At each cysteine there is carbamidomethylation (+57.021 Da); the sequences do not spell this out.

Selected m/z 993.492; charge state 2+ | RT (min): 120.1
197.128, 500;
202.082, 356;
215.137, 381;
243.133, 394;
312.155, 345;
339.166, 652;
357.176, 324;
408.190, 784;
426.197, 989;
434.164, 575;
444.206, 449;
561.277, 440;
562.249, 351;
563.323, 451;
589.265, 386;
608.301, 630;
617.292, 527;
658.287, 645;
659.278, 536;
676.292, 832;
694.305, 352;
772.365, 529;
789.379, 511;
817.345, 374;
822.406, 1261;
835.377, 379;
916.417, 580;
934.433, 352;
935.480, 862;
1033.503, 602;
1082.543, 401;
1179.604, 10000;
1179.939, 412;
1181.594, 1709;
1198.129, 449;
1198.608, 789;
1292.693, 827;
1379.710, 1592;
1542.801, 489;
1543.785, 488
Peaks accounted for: 563.323 y5 | 822.406 y8 | 935.480 y9 | 1082.543 y10 | 1179.604 y11 | 1292.693 y12 | 1379.710 y13 | 1542.801 y14 | 243.133 b2 | 357.176 b3 | 444.206 b4 | 694.305 b6 | 339.166 b3-H2O | 426.197 b4-H2O | 589.265 b5-H2O | 676.292 b6-H2O | 789.379 b7-H2O | 1033.503 b9-H2O | 215.137 a2 | 202.082 int. NS | 617.292 int. PFLGSD
Matches:
1. ELNSYSIPFLGSDMSVVK, very high
Modifications: none; Molecular formula: C89H140N20O29S; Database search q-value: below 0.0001; Observed mass: 1984.969 Da

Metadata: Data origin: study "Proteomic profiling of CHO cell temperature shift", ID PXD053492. Sample species: Cricetulus griseus. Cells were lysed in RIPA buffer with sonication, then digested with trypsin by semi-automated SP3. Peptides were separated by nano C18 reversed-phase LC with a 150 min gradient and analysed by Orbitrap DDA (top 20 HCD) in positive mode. The sample: strain: CHO-K1 (monoclonal antibody producing); material: cells; medium: SFM-II; treatment: temperature shift to 31 °C. Proteins were subjected to digestion with trypsin. Peptides were fragmented with HCD and the spectra were recorded on Orbitrap Eclipse.